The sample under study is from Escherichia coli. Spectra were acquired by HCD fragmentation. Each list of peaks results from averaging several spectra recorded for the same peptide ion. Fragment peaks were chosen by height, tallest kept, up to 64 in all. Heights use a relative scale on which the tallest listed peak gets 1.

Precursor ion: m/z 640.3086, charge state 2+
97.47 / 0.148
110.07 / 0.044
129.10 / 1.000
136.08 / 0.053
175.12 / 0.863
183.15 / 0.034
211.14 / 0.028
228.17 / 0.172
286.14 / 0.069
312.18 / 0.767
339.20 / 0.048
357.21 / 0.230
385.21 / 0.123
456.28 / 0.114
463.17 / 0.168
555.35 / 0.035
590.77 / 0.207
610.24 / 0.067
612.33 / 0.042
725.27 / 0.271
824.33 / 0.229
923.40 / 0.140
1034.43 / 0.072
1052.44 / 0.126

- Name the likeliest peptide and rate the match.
  VKEVVDFC[Trioxidation]HR (99%)

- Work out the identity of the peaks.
  110.07 imm. H, 175.12 y1, 211.14 b2-NH3, 228.17 b2, 312.18 y2, 339.20 b3-H2O, 357.21 b3, 456.28 b4, 463.17 y3, 555.35 b5, 590.77 y9²⁺, 610.24 y4, 725.27 y5, 824.33 y6, 923.40 y7, 1034.43 y8-H2O, 1052.44 y8